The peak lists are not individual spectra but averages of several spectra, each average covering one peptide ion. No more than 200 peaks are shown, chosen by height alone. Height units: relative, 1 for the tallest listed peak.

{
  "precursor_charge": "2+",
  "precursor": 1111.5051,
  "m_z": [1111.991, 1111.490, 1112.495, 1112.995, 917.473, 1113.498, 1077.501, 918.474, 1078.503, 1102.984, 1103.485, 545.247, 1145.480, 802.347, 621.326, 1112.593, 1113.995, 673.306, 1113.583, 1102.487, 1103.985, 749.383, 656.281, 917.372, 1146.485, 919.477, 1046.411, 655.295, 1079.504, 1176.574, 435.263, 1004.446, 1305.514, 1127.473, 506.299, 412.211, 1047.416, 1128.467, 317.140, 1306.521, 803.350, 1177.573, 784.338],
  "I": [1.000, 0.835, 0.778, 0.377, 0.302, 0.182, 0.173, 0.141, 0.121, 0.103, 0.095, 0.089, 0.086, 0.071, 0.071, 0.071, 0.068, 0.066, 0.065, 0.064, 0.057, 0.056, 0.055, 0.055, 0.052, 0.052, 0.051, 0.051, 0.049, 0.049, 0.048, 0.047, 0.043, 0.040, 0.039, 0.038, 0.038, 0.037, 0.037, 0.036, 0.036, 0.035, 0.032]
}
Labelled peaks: 317.140 [b3+] | 412.211 [b4-H2O+] | 435.263 [y3+] | 506.299 [y4+] | 545.247 [b5+] | 621.326 [y5+] | 655.295 [b7-H2O+] | 656.281 [b7-NH3+] | 673.306 [b7+] | 749.383 [y6+] | 784.338 [b8-H2O+] | 802.347 [b8+] | 803.350 [b8+ M+1] | 917.372 [b9+] | 917.473 [y8+] | 918.474 [y8+ M+1] | 919.477 [y8+ M+2] | 1046.411 [b10+] | 1047.416 [b10+ M+1] | 1077.501 [y9+] | 1078.503 [y9+ M+1] | 1079.504 [y9+ M+2] | 1102.487 [prec-H2O++] | 1102.984 [prec-NH3++] | 1103.485 [prec-NH3++ M+1] | 1103.985 [prec-NH3++ M+2] | 1111.490 [prec++] | 1111.991 [prec++ M+1] | 1112.495 [prec++ M+2] | 1112.995 [prec++ M+3] | 1127.473 [b11-H2O+] | 1128.467 [b11-H2O+ M+1] | 1145.480 [b11+] | 1146.485 [b11+ M+1] | 1176.574 [y10+] | 1177.573 [y10+ M+1] | 1305.514 [b12+] | 1306.521 [b12+ M+1]
Peptide candidates:
1. TNTIDGAEDEVC(cam)PAQDALFR | 99%
PTMs: carbamidomethylation on C12; Share of listed intensity explained: 93%

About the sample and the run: The sample was sourced from Zea mays. The data were collected using CID fragmentation.